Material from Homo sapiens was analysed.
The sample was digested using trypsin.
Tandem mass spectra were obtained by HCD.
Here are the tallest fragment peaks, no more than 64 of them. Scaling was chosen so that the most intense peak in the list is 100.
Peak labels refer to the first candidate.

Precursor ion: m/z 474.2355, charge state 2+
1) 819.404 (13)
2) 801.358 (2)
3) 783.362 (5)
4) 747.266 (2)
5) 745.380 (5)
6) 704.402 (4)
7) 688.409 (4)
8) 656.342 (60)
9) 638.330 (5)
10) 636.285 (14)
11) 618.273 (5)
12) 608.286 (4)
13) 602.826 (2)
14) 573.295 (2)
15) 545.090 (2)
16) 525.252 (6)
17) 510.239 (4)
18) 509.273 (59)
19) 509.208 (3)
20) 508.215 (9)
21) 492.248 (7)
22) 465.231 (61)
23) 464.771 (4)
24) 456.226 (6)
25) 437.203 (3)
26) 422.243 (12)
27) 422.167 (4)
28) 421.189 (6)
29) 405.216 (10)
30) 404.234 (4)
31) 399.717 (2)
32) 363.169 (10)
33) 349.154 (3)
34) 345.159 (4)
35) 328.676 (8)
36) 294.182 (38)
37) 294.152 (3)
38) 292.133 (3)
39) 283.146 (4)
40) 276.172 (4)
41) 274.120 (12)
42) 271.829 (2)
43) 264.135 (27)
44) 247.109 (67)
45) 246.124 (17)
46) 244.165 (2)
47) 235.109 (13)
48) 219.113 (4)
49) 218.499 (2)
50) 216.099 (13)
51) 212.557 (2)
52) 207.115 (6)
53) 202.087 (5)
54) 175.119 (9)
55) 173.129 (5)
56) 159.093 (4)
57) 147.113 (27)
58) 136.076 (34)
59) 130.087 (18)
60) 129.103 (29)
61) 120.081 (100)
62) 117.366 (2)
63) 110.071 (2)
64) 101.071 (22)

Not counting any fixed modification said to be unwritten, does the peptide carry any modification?
Modifications to report: none.

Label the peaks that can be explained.
y1 147.113
y2 294.182
y3 422.243
y4 509.273
y5 656.342
y5++ 328.676
y6 819.404
b2 292.133
b6 801.358
y1-H2O 129.103
y1-NH3 130.087
y2-H2O 276.172
y3-NH3 405.216
y4-NH3 492.248
y5-H2O 638.330
b2-H2O 274.120
b3-H2O 421.189
b4-H2O 508.215
b4-NH3 509.208
b5-H2O 636.285
a1 101.071
a2 264.135
precursor-H2O++ 465.231
internal-FS-CO 207.115
internal-SQ 216.099
internal-FS 235.109
internal-FSQ-H2O 345.159
internal-FSQ 363.169
internal-FSQF 510.239
immonium F 120.081
immonium Y 136.076

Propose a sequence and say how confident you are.
QYFSQFK (very high, 99%)